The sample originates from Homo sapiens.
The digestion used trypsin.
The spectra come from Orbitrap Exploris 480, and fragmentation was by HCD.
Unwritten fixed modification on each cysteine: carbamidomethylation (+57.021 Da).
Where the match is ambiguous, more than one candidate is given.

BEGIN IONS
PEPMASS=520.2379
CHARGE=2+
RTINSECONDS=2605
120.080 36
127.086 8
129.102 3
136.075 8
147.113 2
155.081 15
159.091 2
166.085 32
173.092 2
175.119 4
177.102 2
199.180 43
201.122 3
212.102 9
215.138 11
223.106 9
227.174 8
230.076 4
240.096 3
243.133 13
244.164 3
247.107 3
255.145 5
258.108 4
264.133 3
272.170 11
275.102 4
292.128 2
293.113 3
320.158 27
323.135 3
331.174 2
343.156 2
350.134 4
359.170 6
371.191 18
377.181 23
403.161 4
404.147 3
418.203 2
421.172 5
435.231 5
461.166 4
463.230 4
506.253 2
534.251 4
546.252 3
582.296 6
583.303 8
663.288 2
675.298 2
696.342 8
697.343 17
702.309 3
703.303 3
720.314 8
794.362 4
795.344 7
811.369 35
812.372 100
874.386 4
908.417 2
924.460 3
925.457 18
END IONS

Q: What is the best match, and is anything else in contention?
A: LEQYEGPGF
Confidence: confident, 99%
Alternatives: none

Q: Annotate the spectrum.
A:
120.080,imm F
136.075,imm Y
166.085,y1
212.102,int(GPG)
215.138,a2
223.106,y2
243.133,b2
320.158,y3
350.134,int(YEG)
359.170,y4-H2O
371.191,b3
377.181,y4
403.161,int(EQY-H2O)
421.172,int(EQY)
534.251,b4
663.288,b5
702.309,b6-H2O
720.314,b6
874.386,b8

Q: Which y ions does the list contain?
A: y1, y2, y3 and y4.